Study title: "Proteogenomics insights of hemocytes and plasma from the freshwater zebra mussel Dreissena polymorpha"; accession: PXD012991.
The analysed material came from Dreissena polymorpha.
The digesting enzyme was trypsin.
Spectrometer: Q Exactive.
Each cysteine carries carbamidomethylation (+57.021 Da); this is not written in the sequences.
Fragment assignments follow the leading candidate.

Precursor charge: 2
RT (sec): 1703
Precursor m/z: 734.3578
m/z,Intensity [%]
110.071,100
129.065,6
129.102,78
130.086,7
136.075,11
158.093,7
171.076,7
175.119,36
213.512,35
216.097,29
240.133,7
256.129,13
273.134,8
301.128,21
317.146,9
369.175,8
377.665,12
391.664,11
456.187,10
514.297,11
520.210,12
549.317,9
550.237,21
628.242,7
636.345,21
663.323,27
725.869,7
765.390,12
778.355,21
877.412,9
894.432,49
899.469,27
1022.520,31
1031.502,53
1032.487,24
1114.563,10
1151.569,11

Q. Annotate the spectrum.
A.
175.119  y1
549.317  y5
636.345  y6
765.390  y7
894.432  y8
1022.520  y9
1151.569  y10
216.097  b2
317.146  b3
158.093  y1-NH3
877.412  y8-NH3

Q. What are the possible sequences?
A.
1. TNTEKEESGGFLR - firm

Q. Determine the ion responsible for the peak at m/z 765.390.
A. The annotation at m/z 765.390 is y7, which stands for the last 7 residues (ESGGFLR), charge 1+.

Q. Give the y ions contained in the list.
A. y1, y5, y6, y7, y8, y9 and y10.

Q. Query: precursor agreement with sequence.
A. The theoretical m/z is 734.3573, which gives an error of +0.6 ppm.